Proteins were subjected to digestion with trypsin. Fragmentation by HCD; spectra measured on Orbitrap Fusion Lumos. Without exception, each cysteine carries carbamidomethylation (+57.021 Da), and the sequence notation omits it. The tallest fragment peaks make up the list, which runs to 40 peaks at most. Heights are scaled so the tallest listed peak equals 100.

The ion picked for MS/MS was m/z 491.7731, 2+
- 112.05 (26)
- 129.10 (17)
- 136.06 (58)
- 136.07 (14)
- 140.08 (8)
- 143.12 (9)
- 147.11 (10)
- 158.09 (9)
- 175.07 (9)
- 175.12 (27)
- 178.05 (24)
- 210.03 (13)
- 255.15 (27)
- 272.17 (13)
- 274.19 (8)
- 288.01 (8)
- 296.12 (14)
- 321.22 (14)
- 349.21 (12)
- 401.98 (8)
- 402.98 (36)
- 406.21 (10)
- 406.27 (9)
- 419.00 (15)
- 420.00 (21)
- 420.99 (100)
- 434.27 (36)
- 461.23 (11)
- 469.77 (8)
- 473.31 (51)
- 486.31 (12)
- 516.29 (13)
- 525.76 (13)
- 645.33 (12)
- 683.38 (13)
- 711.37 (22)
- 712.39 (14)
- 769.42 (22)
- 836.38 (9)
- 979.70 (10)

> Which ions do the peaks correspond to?
y1 (175.12), y2 (272.17), y4 (486.31), y6 (712.39), y7 (769.42), b7 (711.37), y1-NH3 (158.09), y2-NH3 (255.15), a7 (683.38)

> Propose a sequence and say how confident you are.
{"GRGPETIPR": "very strong"}

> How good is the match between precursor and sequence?
The mass error is -4.0 ppm, as the calculated m/z is 491.7751.